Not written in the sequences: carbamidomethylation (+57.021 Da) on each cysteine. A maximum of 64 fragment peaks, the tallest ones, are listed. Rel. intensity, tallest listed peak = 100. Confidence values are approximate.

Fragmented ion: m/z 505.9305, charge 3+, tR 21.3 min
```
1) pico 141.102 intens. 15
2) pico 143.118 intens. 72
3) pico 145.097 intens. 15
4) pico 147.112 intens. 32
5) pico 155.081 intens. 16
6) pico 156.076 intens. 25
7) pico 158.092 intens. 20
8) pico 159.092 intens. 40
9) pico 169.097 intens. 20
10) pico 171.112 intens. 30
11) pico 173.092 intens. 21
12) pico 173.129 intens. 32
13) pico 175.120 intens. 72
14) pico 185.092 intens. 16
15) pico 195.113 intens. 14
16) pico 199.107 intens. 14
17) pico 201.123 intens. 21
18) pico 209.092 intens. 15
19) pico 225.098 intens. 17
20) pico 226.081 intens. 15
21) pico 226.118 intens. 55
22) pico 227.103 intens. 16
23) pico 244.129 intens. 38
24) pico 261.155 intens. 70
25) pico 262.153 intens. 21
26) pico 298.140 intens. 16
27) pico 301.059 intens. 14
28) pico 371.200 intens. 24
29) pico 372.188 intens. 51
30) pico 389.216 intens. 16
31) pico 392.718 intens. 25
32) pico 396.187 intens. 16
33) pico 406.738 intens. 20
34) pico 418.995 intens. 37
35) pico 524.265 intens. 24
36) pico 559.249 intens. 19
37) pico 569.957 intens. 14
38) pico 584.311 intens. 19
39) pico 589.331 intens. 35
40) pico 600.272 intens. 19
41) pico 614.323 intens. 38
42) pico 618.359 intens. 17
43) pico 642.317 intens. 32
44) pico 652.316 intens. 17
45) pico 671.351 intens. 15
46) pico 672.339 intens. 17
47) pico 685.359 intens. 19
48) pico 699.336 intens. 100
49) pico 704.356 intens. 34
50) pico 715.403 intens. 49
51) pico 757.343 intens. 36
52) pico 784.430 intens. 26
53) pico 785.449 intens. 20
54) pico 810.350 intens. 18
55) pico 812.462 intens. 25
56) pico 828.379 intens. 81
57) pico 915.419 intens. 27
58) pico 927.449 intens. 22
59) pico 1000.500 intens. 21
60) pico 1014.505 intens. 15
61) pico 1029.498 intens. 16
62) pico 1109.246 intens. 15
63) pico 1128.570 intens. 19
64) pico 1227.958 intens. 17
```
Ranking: {"VAERGEGLDSLQNK": "99%"}
Modified residues: none
Formula: C62H106N20O24
Calculated monoisotopic mass: 1514.7689 Da
Precursor mass error: +0.5 ppm
Intensity explained: 34%
Bonds covered: 8 of 13
Protein: Synaptobrevin 1 (MMYC01_207293, A0A175VYY3)
Order not shown by the fragments: V1-A2, E3-E6, S10-L11
Fragment matches: 699.336 [b7], 143.118 [a2], 261.155 [y2], 372.188 [y3-NH3], 244.129 [y2-NH3], 614.323 [a6], 589.331 [y5], 704.356 [y6], 147.112 [y1], 642.317 [b6], 171.112 [b2], 371.200 [y3-H2O], 927.449 [b9], 389.216 [y3], 195.113 [y3(2+)]

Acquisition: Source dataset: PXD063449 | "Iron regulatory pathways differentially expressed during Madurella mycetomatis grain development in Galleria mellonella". The sample is from Madurella mycetomatis. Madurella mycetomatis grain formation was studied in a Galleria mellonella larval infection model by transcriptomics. Conditions of this sample: strain: MM55; material: mycelia; treatment: iron limitation; time: 7 days; medium: iron-deplete yeast nitrogen base with glucose and glutamine, pH 6.5; extract: SDS lysate, FASP tryptic digest. Proteins were subjected to digestion with trypsin. Recorded with HCD fragmentation (instrument: Q Exactive).